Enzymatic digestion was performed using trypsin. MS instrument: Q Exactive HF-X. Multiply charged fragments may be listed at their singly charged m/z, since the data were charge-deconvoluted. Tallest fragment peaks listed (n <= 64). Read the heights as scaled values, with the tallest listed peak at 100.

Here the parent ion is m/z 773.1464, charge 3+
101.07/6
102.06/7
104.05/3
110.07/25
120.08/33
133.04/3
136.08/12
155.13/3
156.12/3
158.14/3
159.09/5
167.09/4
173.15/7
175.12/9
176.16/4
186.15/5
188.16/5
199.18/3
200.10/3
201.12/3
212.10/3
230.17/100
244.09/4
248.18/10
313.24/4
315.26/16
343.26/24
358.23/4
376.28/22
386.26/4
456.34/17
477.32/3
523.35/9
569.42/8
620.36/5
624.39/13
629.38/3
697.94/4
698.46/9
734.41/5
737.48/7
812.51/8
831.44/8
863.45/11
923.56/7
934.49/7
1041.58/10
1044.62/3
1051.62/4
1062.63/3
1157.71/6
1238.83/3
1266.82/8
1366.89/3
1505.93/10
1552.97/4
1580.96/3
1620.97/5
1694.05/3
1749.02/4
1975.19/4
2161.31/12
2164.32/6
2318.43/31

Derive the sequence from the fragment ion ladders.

The precursor appears at m/z 773.1464 with charge 3+; its neutral mass is 2316.417 Da.

From a start of water plus a proton (19.018), the y ions read from the C-terminal end:
y1 376.28: +357.26 = K(+229.16)
y2 523.35: +147.07 = F
y3 624.39: +101.04 = T
y4 737.48: +113.09 = L/I
y5 923.56: +186.08 = W
y6 1051.62: +128.06 = Q
y8 1505.93: +454.31 = possibly K(+229.16) + P
y10 1749.02: +243.09 = possibly D + Q, or E + N, or G + W
y12 1975.19: +226.17 = perhaps L/I + L/I
Last y -> MH+ (whole peptide): 342.23 = L/I with the terminal +229.16

b series, read from the N-terminus, starting from a proton (1.007):
b1 343.26: +342.25 = L/I with the terminal +229.16
b2 456.34: +113.08 = L/I
b3 569.42: +113.08 = L/I
b4 698.46: +129.04 = E
b5 812.51: +114.05 = N
b7 1266.82: +454.31 = possibly K(+229.16) + P
b9 1580.96: +314.14 = possibly Q + W
b10 1694.05: +113.09 = L/I
MH+ - H2O - last b ion: 605.36 = residues left unassigned

From these steps alone: (tmt)-LLLEN<454.31>QWLTFK(tmt). Mass does not tell L from I, so L stands for either.

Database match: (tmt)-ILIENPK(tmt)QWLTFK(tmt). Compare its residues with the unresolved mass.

The gap of 454.31 is PK(tmt), calculated 454.311.
Total: 2316.418 Da calculated, 2316.417 Da from the precursor.

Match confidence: 99%
Annotation: [(101.07, "Imm-Q"), (102.06, "Imm-E"), (120.08, "Imm-F"), (159.09, "Imm-W"), (230.17, "cleaved tag"), (315.26, "a1"), (343.26, "b1"), (376.28, "y1"), (456.34, "b2"), (523.35, "y2"), (569.42, "b3"), (624.39, "y3"), (697.94, "b8++"), (698.46, "b4"), (737.48, "y4"), (812.51, "b5"), (923.56, "y5"), (1051.62, "y6"), (1238.83, "a7"), (1266.82, "b7"), (1505.93, "y8"), (1552.97, "a9"), (1580.96, "b9"), (1694.05, "b10"), (1749.02, "y10"), (1975.19, "y12")]